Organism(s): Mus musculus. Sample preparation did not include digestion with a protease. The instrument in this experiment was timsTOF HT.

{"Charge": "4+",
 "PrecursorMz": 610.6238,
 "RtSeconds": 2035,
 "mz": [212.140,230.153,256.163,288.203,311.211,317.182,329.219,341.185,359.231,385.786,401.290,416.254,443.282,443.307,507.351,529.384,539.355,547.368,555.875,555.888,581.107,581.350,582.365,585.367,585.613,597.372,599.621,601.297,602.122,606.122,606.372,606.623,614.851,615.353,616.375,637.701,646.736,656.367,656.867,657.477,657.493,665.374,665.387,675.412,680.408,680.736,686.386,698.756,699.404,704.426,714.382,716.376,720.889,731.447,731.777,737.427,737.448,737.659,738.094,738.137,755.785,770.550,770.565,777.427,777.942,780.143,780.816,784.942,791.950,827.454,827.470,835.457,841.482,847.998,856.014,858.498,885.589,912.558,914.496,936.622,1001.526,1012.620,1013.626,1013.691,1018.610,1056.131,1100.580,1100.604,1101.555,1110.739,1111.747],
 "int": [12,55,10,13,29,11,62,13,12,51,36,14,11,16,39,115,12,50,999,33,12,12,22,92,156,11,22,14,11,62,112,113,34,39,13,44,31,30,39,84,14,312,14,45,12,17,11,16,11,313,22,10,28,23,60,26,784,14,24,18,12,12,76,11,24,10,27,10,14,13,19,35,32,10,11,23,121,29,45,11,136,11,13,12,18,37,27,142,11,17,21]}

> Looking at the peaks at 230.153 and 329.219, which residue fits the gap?
The match is valine (V): gap 99.066, residue mass 99.068.

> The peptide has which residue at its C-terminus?
The residue is arginine (R).

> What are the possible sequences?
TKVSSLIERISDPKDLKKLLR
Estimated confidence: 99%

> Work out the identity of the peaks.
212.14: b2-H2O
230.15: b2
288.20: y2
311.21: b3-H2O
329.22: b3
341.19: internal DPK
385.79: y6++
401.29: y3
416.25: b4
507.35: y8++
529.38: y4
547.37: y9-NH3++
555.88: y9++
582.37: internal PKDLK
606.12: precursor-H2O++++
606.37: precursor-NH3++++
606.62: precursor-NH3++++ isotope
616.38: b6
637.70: b17+++
656.37: b12-H2O++
656.87: b12-NH3++
657.48: y5
665.37: b12++
675.41: y17+++
680.41: b18+++
680.74: b18+++ isotope
704.43: y18+++
737.45: y19+++
755.79: b20+++
770.57: y6
777.94: b14++
780.14: y20+++
835.46: b15++
841.48: b8-NH3
856.01: y14++
858.50: b8
885.59: y7
912.56: y15++
1012.62: y17++
1013.69: y8
1056.13: y18++
1110.74: y9
1111.75: y9 isotope

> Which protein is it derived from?
Protein disulfide-isomerase A5 (Pdia5, Q921X9), residues 22 to 42.

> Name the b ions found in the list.
b2, b3, b4, b6, b8, b12, b14, b15, b17, b18 and b20.

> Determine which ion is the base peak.
That's y9++ at m/z 555.875, in other words the last 9 residues (PKDLKKLLR), charge 2+.

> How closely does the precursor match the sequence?
Error +3.1 ppm vs. calculated m/z 610.6219.